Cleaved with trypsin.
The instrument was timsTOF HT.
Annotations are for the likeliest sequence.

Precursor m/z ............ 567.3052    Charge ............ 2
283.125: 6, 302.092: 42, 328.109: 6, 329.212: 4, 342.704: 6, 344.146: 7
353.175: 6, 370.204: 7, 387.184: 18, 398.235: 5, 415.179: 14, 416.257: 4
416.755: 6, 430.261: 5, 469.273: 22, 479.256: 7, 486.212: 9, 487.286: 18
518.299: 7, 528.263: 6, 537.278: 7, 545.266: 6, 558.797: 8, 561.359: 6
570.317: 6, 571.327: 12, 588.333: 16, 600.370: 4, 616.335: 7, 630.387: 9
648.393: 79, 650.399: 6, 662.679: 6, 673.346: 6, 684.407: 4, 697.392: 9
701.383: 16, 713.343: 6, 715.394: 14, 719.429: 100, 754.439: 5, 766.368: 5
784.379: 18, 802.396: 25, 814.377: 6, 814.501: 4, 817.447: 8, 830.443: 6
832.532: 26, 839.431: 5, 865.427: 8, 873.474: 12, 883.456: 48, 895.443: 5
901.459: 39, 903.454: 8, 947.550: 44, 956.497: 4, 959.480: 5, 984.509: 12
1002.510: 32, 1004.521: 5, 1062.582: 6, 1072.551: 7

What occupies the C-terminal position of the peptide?
It is leucine or isoleucine (L/I).

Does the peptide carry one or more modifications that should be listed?
The answer is no.

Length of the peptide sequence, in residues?
Length: 11 residues.

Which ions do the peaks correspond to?
internal DDL at 344.146; a4 at 387.184; b4 at 415.179; y8(2+) at 416.755; b5 at 486.212; parent-NH3(2+) at 558.797; y5 at 561.359; y6-H2O at 630.387; y6 at 648.393; y7 at 719.429; b8-H2O at 784.379; b8 at 802.396; y8-H2O at 814.501; b9-H2O at 883.456; b9 at 901.459; y9 at 947.550; b10-H2O at 984.509; b10 at 1002.510; y10 at 1062.582

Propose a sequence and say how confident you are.
ADDLASKTVTL
Certainty: 99%
Competing matches: none close

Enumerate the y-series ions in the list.
y5, y6, y7, y8, y9 and y10.

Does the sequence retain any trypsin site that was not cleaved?
Yes: after K7 (1 in all).

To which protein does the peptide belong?
Serpin domain-containing protein (LOC106504547, A0A286ZYZ5), residues 63 to 73 (shared; other genes: 7).

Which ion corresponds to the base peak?
m/z 719.429 is due to y7, that is, the last 7 residues (ASKTVTL), charge 1+.